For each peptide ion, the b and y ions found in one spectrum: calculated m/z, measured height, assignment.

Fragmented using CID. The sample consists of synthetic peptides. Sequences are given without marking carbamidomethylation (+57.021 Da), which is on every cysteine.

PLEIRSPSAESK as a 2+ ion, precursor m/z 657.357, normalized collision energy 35
<pre>
- pic 211.144 intensité 0.060 b2
- pic 234.145 intensité 0.280 y2
- pic 340.187 intensité 0.140 b3
- pic 363.187 intensité 0.050 y3
- pic 434.225 intensité 0.050 y4
- pic 440.748 intensité 0.010 b8++
- pic 453.271 intensité 0.040 b4
- pic 476.267 intensité 0.030 b9++
- pic 487.767 intensité 0.200 y9++
- pic 521.257 intensité 0.040 y5
- pic 540.788 intensité 0.150 b10++
- pic 552.288 intensité 0.190 y10++
- pic 584.304 intensité 0.170 b11++
- pic 609.372 intensité 0.320 b5
- pic 618.309 intensité 0.120 y6
- pic 696.404 intensité 0.110 b6
- pic 705.341 intensité 0.150 y7
- pic 793.457 intensité 0.020 b7
- pic 861.442 intensité 0.110 y8
- pic 880.489 intensité 0.070 b8
- pic 951.526 intensité 0.230 b9
- pic 974.527 intensité 0.240 y9
- pic 1080.568 intensité 1.000 b10
- pic 1103.569 intensité 0.170 y10
- pic 1167.600 intensité 0.180 b11
- pic 1216.653 intensité 0.030 y11
</pre>

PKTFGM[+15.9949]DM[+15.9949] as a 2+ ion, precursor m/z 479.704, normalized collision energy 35
<pre>
- pic 166.053 intensité 0.619 y1
- pic 226.155 intensité 0.524 b2
- pic 281.080 intensité 0.667 y2
- pic 327.203 intensité 0.238 b3
- pic 397.181 intensité 0.619 b7++
- pic 428.116 intensité 0.238 y3
- pic 474.271 intensité 0.143 b4
- pic 485.137 intensité 0.095 y4
- pic 531.293 intensité 0.143 b5
- pic 632.205 intensité 0.333 y5
- pic 678.328 intensité 0.476 b6
- pic 733.253 intensité 0.619 y6
- pic 793.355 intensité 1.000 b7
- pic 861.348 intensité 0.143 y7
</pre>

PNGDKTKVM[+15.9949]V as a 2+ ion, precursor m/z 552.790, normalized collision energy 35
<pre>
- pic 212.103 intensité 0.094 b2
- pic 265.122 intensité 0.266 y2
- pic 269.124 intensité 0.031 b3
- pic 361.217 intensité 0.062 y6++
- pic 364.190 intensité 0.156 y3
- pic 384.151 intensité 0.250 b4
- pic 418.731 intensité 0.062 y7++
- pic 420.732 intensité 0.078 b8++
- pic 447.242 intensité 1.000 y8++
- pic 492.285 intensité 0.156 y4
- pic 494.250 intensité 0.875 b9++
- pic 504.263 intensité 0.078 y9++
- pic 512.246 intensité 0.750 b5
- pic 593.333 intensité 0.406 y5
- pic 613.294 intensité 0.062 b6
- pic 721.428 intensité 0.328 y6
- pic 741.389 intensité 0.125 b7
- pic 836.455 intensité 0.219 y7
- pic 840.457 intensité 0.203 b8
- pic 893.476 intensité 0.219 y8
</pre>

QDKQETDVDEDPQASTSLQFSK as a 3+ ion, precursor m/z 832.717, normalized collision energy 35
<pre>
- pic 355.198 intensité 0.020 y6++
- pic 372.188 intensité 0.010 b3
- pic 381.213 intensité 0.080 y3
- pic 472.720 intensité 0.020 b8++
- pic 500.246 intensité 0.020 b4
- pic 509.272 intensité 0.080 y4
- pic 530.233 intensité 0.040 b9++
- pic 548.785 intensité 0.010 y10++
- pic 594.754 intensité 0.040 b10++
- pic 597.312 intensité 1.000 y11++
- pic 622.356 intensité 0.070 y5
- pic 629.289 intensité 0.020 b5
- pic 652.268 intensité 0.200 b11++
- pic 654.825 intensité 0.100 y12++
- pic 700.794 intensité 0.050 b12++
- pic 709.388 intensité 0.180 y6
- pic 719.346 intensité 0.040 y13++
- pic 730.337 intensité 0.040 b6
- pic 764.824 intensité 0.150 b13++
- pic 776.860 intensité 0.060 y14++
- pic 800.342 intensité 0.440 b14++
- pic 810.436 intensité 0.330 y7
- pic 845.364 intensité 0.030 b7
- pic 883.908 intensité 0.040 y16++
- pic 894.382 intensité 0.050 b16++
- pic 897.468 intensité 0.370 y8
- pic 934.431 intensité 0.030 y17++
- pic 937.898 intensité 0.070 b17++
- pic 944.432 intensité 0.080 b8
- pic 968.505 intensité 0.270 y9
- pic 994.440 intensité 0.090 b18++
- pic 998.953 intensité 0.020 y18++
- pic 1058.469 intensité 0.160 b19++
- pic 1059.459 intensité 0.060 b9
- pic 1062.982 intensité 0.010 y19++
- pic 1096.563 intensité 0.060 y10
- pic 1127.030 intensité 0.020 y20++
- pic 1132.004 intensité 0.140 b20++
- pic 1175.520 intensité 0.100 b21++
- pic 1188.501 intensité 0.060 b10
- pic 1193.616 intensité 0.300 y11
- pic 1303.528 intensité 0.350 b11
- pic 1308.643 intensité 0.060 y12
- pic 1437.686 intensité 0.020 y13
- pic 1552.713 intensité 0.020 y14
</pre>

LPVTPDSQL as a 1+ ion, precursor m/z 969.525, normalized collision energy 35
<pre>
- pic 347.193 intensité 0.030 y3
- pic 411.260 intensité 0.080 b4
- pic 462.219 intensité 0.010 y4
- pic 559.272 intensité 1.000 y5
- pic 623.340 intensité 0.130 b6
- pic 660.320 intensité 0.630 y6
- pic 710.372 intensité 0.080 b7
- pic 759.388 intensité 0.020 y7
- pic 838.430 intensité 0.330 b8
- pic 856.441 intensité 0.240 y8
</pre>

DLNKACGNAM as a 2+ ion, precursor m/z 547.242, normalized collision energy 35
<pre>
- pic 221.095 intensité 0.130 y2
- pic 229.118 intensité 0.174 b2
- pic 343.161 intensité 0.087 b3
- pic 392.160 intensité 0.217 y4
- pic 433.186 intensité 0.304 y8++
- pic 437.198 intensité 0.087 b8++
- pic 471.256 intensité 0.348 b4
- pic 472.716 intensité 1.000 b9++
- pic 489.728 intensité 0.217 y9++
- pic 552.190 intensité 0.217 y5
- pic 623.228 intensité 0.304 y6
- pic 702.324 intensité 0.609 b6
- pic 751.323 intensité 0.261 y7
- pic 759.345 intensité 0.087 b7
- pic 865.365 intensité 0.565 y8
- pic 873.388 intensité 0.261 b8
- pic 944.425 intensité 0.478 b9
</pre>

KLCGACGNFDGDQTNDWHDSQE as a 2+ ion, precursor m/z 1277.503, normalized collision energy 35
<pre>
- pic 402.217 intensité 0.020 b3
- pic 530.276 intensité 0.040 b5
- pic 615.237 intensité 0.190 y5
- pic 690.306 intensité 0.050 b6
- pic 747.328 intensité 0.030 b7
- pic 801.316 intensité 0.380 y6
- pic 861.371 intensité 0.080 b8
- pic 877.349 intensité 0.010 b16++
- pic 916.343 intensité 0.090 y7
- pic 1008.439 intensité 0.140 b9
- pic 1012.869 intensité 0.030 y17++
- pic 1030.386 intensité 0.160 y8
- pic 1038.918 intensité 0.240 b18++
- pic 1048.388 intensité 0.040 y18++
- pic 1076.898 intensité 0.010 y19++
- pic 1096.431 intensité 0.710 b19++
- pic 1123.466 intensité 1.000 b10
- pic 1131.434 intensité 0.230 y9
- pic 1139.948 intensité 0.100 b20++
- pic 1156.914 intensité 0.070 y20++
- pic 1180.487 intensité 0.030 b11
- pic 1203.977 intensité 0.390 b21++
- pic 1213.456 intensité 0.170 y21++
- pic 1259.492 intensité 0.240 y10
- pic 1295.514 intensité 0.410 b12
- pic 1374.519 intensité 0.030 y11
- pic 1423.573 intensité 0.080 b13
- pic 1431.541 intensité 0.710 y12
- pic 1524.621 intensité 0.060 b14
- pic 1546.568 intensité 0.160 y13
- pic 1638.664 intensité 0.070 b15
- pic 1693.636 intensité 0.070 y14
- pic 1753.690 intensité 0.380 b16
- pic 1807.679 intensité 0.020 y15
- pic 1864.700 intensité 0.070 y16
- pic 1939.770 intensité 0.130 b17
</pre>

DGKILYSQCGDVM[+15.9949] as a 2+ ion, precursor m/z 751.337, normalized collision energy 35
<pre>
- pic 265.122 intensité 0.060 y2
- pic 301.151 intensité 0.040 b3
- pic 380.149 intensité 0.010 y3
- pic 414.235 intensité 0.140 b4
- pic 437.170 intensité 0.040 y4
- pic 527.319 intensité 0.520 b5
- pic 561.766 intensité 0.020 b10++
- pic 597.201 intensité 0.250 y5
- pic 619.280 intensité 0.030 b11++
- pic 665.312 intensité 0.030 y11++
- pic 668.814 intensité 0.040 b12++
- pic 690.382 intensité 1.000 b6
- pic 693.823 intensité 0.030 y12++
- pic 725.259 intensité 0.130 y6
- pic 777.414 intensité 0.130 b7
- pic 812.291 intensité 0.910 y7
- pic 905.473 intensité 0.180 b8
- pic 975.355 intensité 0.670 y8
- pic 1065.503 intensité 0.110 b9
- pic 1088.439 intensité 0.180 y9
- pic 1122.525 intensité 0.030 b10
- pic 1201.523 intensité 0.080 y10
- pic 1237.552 intensité 0.150 b11
- pic 1336.620 intensité 0.320 b12
</pre>

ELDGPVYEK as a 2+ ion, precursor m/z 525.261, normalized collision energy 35
<pre>
- pic 243.134 intensité 0.054 b2
- pic 276.155 intensité 0.239 y2
- pic 346.684 intensité 0.011 y6++
- pic 358.161 intensité 0.011 b3
- pic 404.198 intensité 0.163 y7++
- pic 439.219 intensité 1.000 y3
- pic 538.287 intensité 0.033 y4
- pic 611.304 intensité 0.011 b6
- pic 635.340 intensité 0.272 y5
- pic 692.361 intensité 0.326 y6
- pic 807.388 intensité 0.283 y7
- pic 903.409 intensité 0.011 b8
</pre>

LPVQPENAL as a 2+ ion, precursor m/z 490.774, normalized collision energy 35
<pre>
- pic 203.139 intensité 0.067 y2
- pic 211.144 intensité 0.033 b2
- pic 310.213 intensité 0.089 b3
- pic 317.182 intensité 0.022 y3
- pic 438.271 intensité 0.544 b4
- pic 446.225 intensité 0.078 y4
- pic 535.324 intensité 0.022 b5
- pic 543.277 intensité 0.378 y5
- pic 664.366 intensité 0.067 b6
- pic 671.336 intensité 0.111 y6
- pic 778.409 intensité 0.244 b7
- pic 849.446 intensité 1.000 b8
- pic 867.457 intensité 0.022 y8
</pre>